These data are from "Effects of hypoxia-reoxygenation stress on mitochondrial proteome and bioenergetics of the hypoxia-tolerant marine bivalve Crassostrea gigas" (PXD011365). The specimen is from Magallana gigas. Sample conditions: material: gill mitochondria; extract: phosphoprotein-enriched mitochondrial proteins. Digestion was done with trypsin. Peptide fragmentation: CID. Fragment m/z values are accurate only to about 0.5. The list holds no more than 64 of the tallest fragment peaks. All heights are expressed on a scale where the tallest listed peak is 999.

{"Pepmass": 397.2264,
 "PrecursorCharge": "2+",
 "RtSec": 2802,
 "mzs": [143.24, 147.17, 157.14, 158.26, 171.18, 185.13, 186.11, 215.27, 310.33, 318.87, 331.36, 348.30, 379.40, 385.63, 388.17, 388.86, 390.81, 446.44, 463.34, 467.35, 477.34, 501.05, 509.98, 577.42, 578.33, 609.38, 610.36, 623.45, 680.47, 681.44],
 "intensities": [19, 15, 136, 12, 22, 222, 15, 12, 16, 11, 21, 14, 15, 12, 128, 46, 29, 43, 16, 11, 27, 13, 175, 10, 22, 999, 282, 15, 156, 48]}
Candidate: LAYDIAK
How sure: confident
Chemical formula: C37H60N8O11
Monoisotopic mass: 792.4382 Da
Precursor mass error: +0.1 ppm
Bonds covered: 5 of 6
Stretches of unproven order: I5-A6
Ion assignments: 147.17 y1 | 157.14 a2 | 185.13 b2 | 331.36 y3 | 388.17 p-H2O^2+ | 446.44 y4 | 463.34 b4 | 609.38 y5 | 610.36 y5 M+1 | 680.47 y6 | 681.44 y6 M+1